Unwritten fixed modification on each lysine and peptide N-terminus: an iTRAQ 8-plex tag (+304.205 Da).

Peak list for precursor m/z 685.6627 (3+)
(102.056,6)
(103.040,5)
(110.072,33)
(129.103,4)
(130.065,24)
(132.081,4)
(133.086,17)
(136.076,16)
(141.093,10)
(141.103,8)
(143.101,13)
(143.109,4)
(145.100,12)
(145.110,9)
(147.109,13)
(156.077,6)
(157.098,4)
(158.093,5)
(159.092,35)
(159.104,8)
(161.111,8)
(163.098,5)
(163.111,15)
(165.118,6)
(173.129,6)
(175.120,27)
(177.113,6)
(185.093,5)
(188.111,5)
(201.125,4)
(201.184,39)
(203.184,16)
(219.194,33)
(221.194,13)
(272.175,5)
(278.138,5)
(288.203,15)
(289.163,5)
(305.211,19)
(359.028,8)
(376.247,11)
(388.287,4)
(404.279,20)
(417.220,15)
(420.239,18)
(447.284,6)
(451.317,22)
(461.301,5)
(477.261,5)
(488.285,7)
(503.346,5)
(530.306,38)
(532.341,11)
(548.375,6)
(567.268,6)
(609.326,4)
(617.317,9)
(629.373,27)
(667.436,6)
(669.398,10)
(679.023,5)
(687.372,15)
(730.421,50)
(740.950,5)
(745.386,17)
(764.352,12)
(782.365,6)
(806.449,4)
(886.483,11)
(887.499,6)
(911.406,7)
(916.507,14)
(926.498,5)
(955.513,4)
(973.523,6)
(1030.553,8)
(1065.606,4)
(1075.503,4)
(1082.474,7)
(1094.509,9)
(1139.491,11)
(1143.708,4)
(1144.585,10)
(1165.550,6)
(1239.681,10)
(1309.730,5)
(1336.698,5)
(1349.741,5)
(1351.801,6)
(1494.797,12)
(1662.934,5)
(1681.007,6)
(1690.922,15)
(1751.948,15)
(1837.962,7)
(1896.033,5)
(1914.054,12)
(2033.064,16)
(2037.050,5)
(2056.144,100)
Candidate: DM(ox)NTENGGWTVIQNR, 0.99
Modified residues: oxidation on M2 | Formula: C78[13C]7H135N26[15N]O30S | Calculated monoisotopic mass: 2053.9794 Da | Error: -6.4 ppm | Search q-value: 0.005 | From protein: Fibrinogen beta chain (FGB, P02675) | Residues the ladder does not order: N3-T4
Annotated peaks:
ion	m/z
y1	175.120
y2	289.163
y3	417.220
y4	530.306
y5	629.373
y6	730.421
y7	916.507
y8	973.523
y9	1030.553
y10	1144.585
b1	420.239
b2	567.268
b4	782.365
b5	911.406
b7	1082.474
b8	1139.491
y1-NH3	158.093
y8-H2O	955.513
b3-CH4SO	617.317
b4-H2O	764.352
b8-CH4SO	1075.503
imm(E)	102.056
imm(W)	159.092
intact tag	305.211

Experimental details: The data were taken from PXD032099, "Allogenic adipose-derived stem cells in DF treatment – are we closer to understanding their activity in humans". Taxonomy: Homo sapiens. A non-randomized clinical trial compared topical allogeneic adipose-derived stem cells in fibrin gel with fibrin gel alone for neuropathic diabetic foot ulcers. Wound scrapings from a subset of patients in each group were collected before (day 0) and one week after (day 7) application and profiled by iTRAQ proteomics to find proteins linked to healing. Sample details: material: wound scraping; clinical group: neuropathic diabetic foot ulcer. The digestion used trypsin. The instrument was Q Exactive. The peak lists were processed by MaxQuant, which moves fragments of known charge to their 1+ m/z.